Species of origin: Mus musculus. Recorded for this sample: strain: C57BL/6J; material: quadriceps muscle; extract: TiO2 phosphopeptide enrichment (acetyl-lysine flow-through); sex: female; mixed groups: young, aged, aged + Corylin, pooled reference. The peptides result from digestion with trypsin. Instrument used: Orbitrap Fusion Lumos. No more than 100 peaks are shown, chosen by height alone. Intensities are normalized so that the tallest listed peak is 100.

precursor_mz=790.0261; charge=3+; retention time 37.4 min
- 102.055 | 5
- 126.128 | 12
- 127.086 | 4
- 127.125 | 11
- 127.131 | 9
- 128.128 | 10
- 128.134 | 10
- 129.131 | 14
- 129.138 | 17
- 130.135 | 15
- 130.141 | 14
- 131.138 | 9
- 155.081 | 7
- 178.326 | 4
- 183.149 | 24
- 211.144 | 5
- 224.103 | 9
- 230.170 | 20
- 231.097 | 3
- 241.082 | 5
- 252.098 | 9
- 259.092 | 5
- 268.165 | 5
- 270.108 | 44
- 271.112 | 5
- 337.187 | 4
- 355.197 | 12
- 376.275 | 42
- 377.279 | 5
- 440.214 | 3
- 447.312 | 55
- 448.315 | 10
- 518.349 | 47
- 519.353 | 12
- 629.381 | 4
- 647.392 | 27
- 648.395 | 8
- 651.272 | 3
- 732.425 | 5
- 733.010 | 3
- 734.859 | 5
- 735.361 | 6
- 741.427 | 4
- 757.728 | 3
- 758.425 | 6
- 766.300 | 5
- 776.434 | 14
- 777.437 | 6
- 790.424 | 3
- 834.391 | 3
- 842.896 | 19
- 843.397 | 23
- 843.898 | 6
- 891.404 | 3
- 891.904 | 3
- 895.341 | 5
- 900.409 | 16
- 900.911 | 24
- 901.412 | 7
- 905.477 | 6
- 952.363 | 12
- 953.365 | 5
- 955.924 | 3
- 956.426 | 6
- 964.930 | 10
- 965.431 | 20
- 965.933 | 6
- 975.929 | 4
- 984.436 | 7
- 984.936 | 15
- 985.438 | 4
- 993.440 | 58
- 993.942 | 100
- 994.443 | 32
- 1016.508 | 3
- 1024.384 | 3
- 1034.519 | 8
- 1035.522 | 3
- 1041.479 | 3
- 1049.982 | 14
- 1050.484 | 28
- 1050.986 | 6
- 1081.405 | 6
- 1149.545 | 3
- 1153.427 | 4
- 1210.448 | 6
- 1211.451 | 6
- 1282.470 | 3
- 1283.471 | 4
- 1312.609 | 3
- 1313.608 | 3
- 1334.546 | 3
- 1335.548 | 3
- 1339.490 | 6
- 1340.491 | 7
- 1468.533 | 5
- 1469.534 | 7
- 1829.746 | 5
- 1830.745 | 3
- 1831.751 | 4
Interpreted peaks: 376.275 y1, 447.312 y2, 518.349 y3, 647.392 y4, 776.434 y5, 905.477 y6, 1034.519 y7, 1149.545 y8, 1312.609 y9, 734.859 y10 2+, 842.896 y12 2+, 900.409 y13 2+, 964.930 y14 2+, 993.440 y15 2+, 1049.982 y16 2+, 270.108 b3, 440.214 b5, 1334.546 b12, 629.381 y4-H2O, 758.425 y5-H2O, 1016.508 y7-H2O, 891.404 y13-H2O 2+, 955.924 y14-H2O 2+, 984.436 y15-H2O 2+, 984.936 y15-NH3 2+, 1041.479 y16-NH3 2+, 252.098 b3-H2O, 127.086 int GP-CO, 155.081 int GP, 183.149 int PL-CO, 211.144 int PL, 231.097 int EE-CO, 241.082 int EE-H2O, 259.092 int EE, 268.165 int GPL, 102.055 Imm-E, 230.170 whole tag, 126.128 reporter ion, 127.125 reporter ion, 127.131 reporter ion, 128.128 reporter ion, 128.134 reporter ion, 129.131 reporter ion, 129.138 reporter ion, 130.135 reporter ion, 130.141 reporter ion, 131.138 reporter ion, 271.112 b3 isotope, 377.279 y1 isotope, 448.315 y2 isotope, 519.353 y3 isotope, 648.395 y4 isotope, 735.361 y10 2+ isotope, 777.437 y5 isotope, 843.397 y12 2+ isotope, 843.898 y12 2+ 2nd isotope, 891.904 y13-H2O 2+ isotope, 900.911 y13 2+ isotope, 901.412 y13 2+ 2nd isotope, 956.426 y14-H2O 2+ isotope, 965.431 y14 2+ isotope, 965.933 y14 2+ 2nd isotope, 985.438 y15-NH3 2+ isotope, 993.942 y15 2+ isotope, 994.443 y15 2+ 2nd isotope, 1035.522 y7 isotope, 1050.484 y16 2+ isotope, 1050.986 y16 2+ 2nd isotope, 1313.608 y9 isotope, 1335.548 b12 isotope
Potential peptides: {"DGPLGEDSERYDEEEEAAK[TMT6plex]": "very strong, 99%"}
Elemental formula: C95[13C]4H151N24[15N]O42
Mass error: +0.5 ppm
Share of listed intensity explained: 86%
Cleavages seen: 15 of 18
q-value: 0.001
Source protein: Glycogen [starch] synthase, muscle (Gys1, Q9Z1E4)
Position in protein: 665-683
Protein's organism: Mus musculus
Residues the ladder does not order: D1-P3, S8-E9